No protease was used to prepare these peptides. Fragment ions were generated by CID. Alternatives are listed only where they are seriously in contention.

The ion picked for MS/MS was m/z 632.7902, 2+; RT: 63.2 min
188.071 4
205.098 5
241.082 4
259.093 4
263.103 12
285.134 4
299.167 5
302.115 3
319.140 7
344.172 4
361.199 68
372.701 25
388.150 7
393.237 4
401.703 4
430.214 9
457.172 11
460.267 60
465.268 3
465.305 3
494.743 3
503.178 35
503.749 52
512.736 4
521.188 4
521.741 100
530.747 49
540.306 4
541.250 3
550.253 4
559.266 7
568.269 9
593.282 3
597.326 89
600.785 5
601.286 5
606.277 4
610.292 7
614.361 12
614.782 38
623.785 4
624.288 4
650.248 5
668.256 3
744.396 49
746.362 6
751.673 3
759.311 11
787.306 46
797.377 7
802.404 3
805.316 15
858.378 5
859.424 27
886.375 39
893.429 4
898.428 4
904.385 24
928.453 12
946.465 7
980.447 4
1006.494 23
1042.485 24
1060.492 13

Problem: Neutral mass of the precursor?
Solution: It comes to 1263.566 Da, via (m/z − 1.00728) × 2.

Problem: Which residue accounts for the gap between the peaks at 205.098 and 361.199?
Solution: Observed 156.101, residue mass 156.101, matched to arginine (R).

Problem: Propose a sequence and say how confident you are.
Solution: EEFDFHVRW - 0.99

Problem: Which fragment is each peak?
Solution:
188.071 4 none
205.098 5 y1
241.082 4 b2-H2O
259.093 4 b2
263.103 12 internal-FD
285.134 4 internal-FH
299.167 5 y4++
302.115 3 none
319.140 7 none
344.172 4 y2-NH3
361.199 68 y2
372.701 25 y5++
388.150 7 b3-H2O
393.237 4 internal-HVR
401.703 4 none
430.214 9 y6++
457.172 11 none
460.267 60 y3
465.268 3 none
465.305 3 none
494.743 3 y7-H2O++
503.178 35 b4-H2O
503.749 52 y7++
512.736 4 none
521.188 4 b4
521.741 100 b8-H2O++
530.747 49 b8++
540.306 4 internal-FHVR
541.250 3 none
550.253 4 none
559.266 7 y8-H2O++
568.269 9 y8++
593.282 3 none
597.326 89 y4
600.785 5 none
601.286 5 none
606.277 4 none
610.292 7 none
614.361 12 none
614.782 38 none
623.785 4 p-H2O++
624.288 4 p-H2O++ isotope
650.248 5 b5-H2O
668.256 3 b5
744.396 49 y5
746.362 6 none
751.673 3 none
759.311 11 none
787.306 46 b6-H2O
797.377 7 none
802.404 3 none
805.316 15 b6
858.378 5 none
859.424 27 y6
886.375 39 b7-H2O
893.429 4 none
898.428 4 none
904.385 24 b7
928.453 12 none
946.465 7 none
980.447 4 none
1006.494 23 y7
1042.485 24 b8-H2O
1060.492 13 b8

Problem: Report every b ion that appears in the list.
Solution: b2, b4, b5, b6, b7 and b8.